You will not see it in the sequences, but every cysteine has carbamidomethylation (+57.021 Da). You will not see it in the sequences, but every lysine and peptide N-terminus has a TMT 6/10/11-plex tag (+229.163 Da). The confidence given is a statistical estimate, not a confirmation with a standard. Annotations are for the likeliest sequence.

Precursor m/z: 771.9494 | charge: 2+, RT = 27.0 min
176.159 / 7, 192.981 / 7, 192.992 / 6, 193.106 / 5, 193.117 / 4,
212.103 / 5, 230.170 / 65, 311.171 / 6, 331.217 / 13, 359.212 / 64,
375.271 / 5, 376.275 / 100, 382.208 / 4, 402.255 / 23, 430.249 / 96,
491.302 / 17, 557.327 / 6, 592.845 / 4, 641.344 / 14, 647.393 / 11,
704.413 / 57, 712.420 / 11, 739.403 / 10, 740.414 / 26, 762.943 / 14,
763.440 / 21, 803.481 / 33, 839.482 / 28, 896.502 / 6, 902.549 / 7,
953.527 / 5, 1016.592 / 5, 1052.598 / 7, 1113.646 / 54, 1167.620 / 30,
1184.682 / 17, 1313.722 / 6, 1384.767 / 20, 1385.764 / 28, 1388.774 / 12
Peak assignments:
m/z 376.28: y1 +K
m/z 491.30: y2 +D
m/z 647.39: y4 +GV
m/z 704.41: y5 +G
m/z 803.48: y6 +V
m/z 902.55: y7 +V
m/z 1016.59: y8 +N
m/z 1113.65: y9 +P
m/z 557.33: y9++
m/z 1184.68: y10 +A
m/z 592.85: y10++
m/z 359.21: b1 +E
m/z 430.25: b2 +A
m/z 641.34: b4 +PN
m/z 740.41: b5 +V
m/z 839.48: b6 +V
m/z 896.50: b7 +G
m/z 953.53: b8 +G
m/z 1052.60: b9 +V
m/z 1167.62: b10 +D
m/z 331.22: a1
m/z 402.26: a2
m/z 712.42: a5
m/z 762.94: prec-H2O++
m/z 763.44: prec-NH3++
m/z 212.10: int PN
m/z 311.17: int PNV
m/z 382.21: int APNV
m/z 230.17: tag ion
Best candidate: EAPNVVGGVDK
Match probability: 99%
Close rivals: none
Elemental formula: C62[13C]8H117N15[15N]2O21
Calculated mass: 1541.8819 Da
Cleavages seen: 10 of 10
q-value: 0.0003

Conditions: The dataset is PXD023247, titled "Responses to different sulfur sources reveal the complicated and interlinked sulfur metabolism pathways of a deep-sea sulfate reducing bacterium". Sampled organism(s): Oceanidesulfovibrio marinus. A sulfate-reducing bacterium isolated from deep-sea cold seep sediment was grown in sulfate-reducing medium with different added sulfur sources (sulfate, thiosulfate, sulfite, sulfide) or incubated in situ at a cold seep versus the laboratory, and its proteome was compared by TMT-labelled quantitative proteomics. The runs are high-pH reverse-phase fractions of a pooled TMT-labelled peptide mixture. Conditions of this sample: run type: fraction series; strain: CS1; material: cells. Cleaved with trypsin. The mass spectrometer used was Q Exactive Plus, with HCD as the fragmentation method.